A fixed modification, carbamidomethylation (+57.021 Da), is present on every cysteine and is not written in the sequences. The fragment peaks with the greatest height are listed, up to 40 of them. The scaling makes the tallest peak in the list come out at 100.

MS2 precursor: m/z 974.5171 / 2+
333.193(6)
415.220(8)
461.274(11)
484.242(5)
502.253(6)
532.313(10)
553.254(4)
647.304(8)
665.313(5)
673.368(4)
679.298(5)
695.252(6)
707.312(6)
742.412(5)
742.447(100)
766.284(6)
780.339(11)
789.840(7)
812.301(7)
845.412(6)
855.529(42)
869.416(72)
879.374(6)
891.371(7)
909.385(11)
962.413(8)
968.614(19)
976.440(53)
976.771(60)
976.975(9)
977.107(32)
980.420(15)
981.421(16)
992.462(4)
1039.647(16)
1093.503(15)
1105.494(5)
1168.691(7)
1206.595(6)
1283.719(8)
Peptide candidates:
- TIAESYDEAIIPLASNIK 99%
Mods: none; Formula: C87H142N20O30; Monoisotopic mass: 1947.0201 Da; Mass error: -0.2 ppm; Explained intensity: 52%; Bonds covered: 10 of 17; Observed mass: 1947.020 Da
Labelled peaks:
461.274 y4
532.313 y5
742.447 y7
855.529 y8
968.614 y9
1039.647 y10
1168.691 y11
1283.719 y12
415.220 b4
502.253 b5
665.313 b6
780.339 b7
909.385 b8
980.420 b9
1093.503 b10
1206.595 b11
484.242 b5-H2O
647.304 b6-H2O
891.371 b8-H2O
962.413 b9-H2O
981.421 b9 iso1

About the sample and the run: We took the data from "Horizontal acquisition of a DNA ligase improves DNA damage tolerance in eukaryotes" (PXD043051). Taxonomy: Adineta vaga. The sample: material: whole animal soluble protein extract. Enzyme: trypsin. Tandem mass spectra were obtained on timsTOF Pro.